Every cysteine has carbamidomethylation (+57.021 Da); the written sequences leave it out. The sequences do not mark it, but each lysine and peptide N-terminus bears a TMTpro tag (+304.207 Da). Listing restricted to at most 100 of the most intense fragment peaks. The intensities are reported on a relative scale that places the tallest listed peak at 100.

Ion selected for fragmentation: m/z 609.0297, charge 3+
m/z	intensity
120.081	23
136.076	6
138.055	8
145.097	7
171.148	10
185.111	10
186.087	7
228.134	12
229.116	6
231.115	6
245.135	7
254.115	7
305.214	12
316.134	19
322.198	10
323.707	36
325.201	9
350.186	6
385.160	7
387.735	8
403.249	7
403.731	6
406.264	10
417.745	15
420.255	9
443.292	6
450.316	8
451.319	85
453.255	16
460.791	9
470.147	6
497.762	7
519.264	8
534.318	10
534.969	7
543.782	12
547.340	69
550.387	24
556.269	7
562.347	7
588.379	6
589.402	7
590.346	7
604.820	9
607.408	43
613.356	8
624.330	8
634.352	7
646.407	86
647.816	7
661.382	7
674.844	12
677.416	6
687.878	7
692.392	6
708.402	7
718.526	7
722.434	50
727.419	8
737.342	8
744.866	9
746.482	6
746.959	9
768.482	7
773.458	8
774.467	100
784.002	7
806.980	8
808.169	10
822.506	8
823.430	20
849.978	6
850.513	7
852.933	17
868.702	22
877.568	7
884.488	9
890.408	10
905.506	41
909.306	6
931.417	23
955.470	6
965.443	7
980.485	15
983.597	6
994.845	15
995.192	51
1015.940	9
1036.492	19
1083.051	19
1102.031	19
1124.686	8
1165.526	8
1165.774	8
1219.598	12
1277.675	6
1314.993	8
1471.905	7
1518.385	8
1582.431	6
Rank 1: ELVQMVVDGVK, probability 0.99
Formula: C69[13C]14H143N15[15N]4O23S; Theoretical neutral mass: 1824.0676 Da; Precursor mass error: -0.2 ppm; Share of listed intensity explained: 38%; Bonds covered: 8 of 10; Precursor neutral mass: 1824.067 Da
Fragment annotation: {"y1 +K": 451.319, "y2 +V": 550.387, "y3 +G": 607.408, "y4 +D": 722.434, "y6^2 +VV": 460.791, "b2 +EL": 547.340, "b3 +V": 646.407, "b4 +Q": 774.467, "b5 +M": 905.506, "y3-H2O": 589.402, "a1": 406.264, "intact tag": 305.214}

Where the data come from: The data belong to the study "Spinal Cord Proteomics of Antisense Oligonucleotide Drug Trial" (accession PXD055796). The sample was obtained from Homo sapiens. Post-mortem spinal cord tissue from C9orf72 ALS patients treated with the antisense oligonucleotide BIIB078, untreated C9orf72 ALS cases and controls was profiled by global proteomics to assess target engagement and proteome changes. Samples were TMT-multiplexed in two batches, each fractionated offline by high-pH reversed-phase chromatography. Experimental condition: run type: fraction series; material: spinal cord tissue; extract: high-pH reversed-phase peptide fraction; fraction: 05. Digested with trypsin. Instrument and fragmentation method: Orbitrap Astral, HCD.